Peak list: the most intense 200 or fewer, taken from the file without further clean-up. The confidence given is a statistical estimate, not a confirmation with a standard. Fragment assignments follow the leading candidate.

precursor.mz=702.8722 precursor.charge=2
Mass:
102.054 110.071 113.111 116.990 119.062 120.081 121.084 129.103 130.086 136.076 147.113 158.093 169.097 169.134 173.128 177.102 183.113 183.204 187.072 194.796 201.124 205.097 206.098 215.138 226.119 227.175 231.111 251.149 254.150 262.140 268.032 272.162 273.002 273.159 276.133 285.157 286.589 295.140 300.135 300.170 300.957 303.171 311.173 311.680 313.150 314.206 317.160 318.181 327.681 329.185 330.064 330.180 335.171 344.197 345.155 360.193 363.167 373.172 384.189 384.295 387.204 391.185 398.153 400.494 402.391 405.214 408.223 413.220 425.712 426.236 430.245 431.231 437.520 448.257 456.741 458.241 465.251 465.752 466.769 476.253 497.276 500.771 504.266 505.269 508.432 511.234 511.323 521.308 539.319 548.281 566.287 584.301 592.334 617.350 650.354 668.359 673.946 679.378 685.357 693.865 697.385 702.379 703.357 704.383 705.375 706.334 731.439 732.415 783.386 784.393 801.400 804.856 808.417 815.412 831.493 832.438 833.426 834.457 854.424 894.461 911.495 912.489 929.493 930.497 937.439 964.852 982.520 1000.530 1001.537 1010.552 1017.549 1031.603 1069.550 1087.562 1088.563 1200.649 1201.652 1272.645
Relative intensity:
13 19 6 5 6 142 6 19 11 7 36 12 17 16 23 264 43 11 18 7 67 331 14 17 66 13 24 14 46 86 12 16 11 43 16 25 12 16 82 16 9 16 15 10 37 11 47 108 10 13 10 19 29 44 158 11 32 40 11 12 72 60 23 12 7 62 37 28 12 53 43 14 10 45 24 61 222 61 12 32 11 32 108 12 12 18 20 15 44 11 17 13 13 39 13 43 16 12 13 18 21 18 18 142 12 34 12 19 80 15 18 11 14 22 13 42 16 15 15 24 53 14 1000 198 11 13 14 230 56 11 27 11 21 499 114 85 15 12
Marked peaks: y1 +K at 147.113 | y2 +D at 262.140 | y3 +E at 391.185 | y4 +L at 504.266 | y5 +L at 617.350 | y7 +QS at 832.438 | y8 +P at 929.493 | y8 2+ at 465.251 | y9 +A at 1000.530 | y9 2+ at 500.771 | y10 +S at 1087.562 | y11 +L at 1200.649 | b2 +GF at 205.097 | b3 +L at 318.181 | b4 +S at 405.214 | b5 +A at 476.253 | y1-H2O at 129.103 | y1-NH3 at 130.086 | y3-H2O at 373.172 | y7-NH3 at 815.412 | y8-NH3 2+ at 456.741 | y9-H2O at 982.520 | y10-H2O at 1069.550 | b3-H2O at 300.170 | b4-H2O at 387.204 | b5-H2O at 458.241 | a2 at 177.102 | a5 at 448.257 | p-H2O 2+ at 693.865 | int AP at 169.097 | int LS-CO at 173.128 | int LS-H2O at 183.113 | int LS at 201.124 | int PQ at 226.119 | int LL at 227.175 | int LSA-H2O at 254.150 | int LSA at 272.162 | int PQS-H2O at 295.140 | int QSL-H2O at 311.173 | int PQS at 313.150 | int SLL at 314.206 | int QSL at 329.185 | int SAPQ at 384.189 | int PQSL at 426.236 | int PQSLL at 539.319 | int PQSLLE at 668.359 | Imm-E at 102.054 | Imm-F at 120.081 | Imm-F iso1 at 121.084 | y8 2+ iso1 at 465.752 | y4 iso1 at 505.269 | y8 iso1 at 930.497 | y9 iso1 at 1001.537 | y10 iso1 at 1088.563 | y11 iso1 at 1201.652
Peptide candidates:
1) GFLSAPQSLLEDK, 99%
PTMs: none
Molecular formula: C63H101N15O21
Mass error: +0.1 ppm
Stretches of unproven order: G1-F2, Q7-S8

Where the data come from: Recorded for this sample: run type: standard. The fragmentation method was HCD. Origin: chemical peptide synthesis.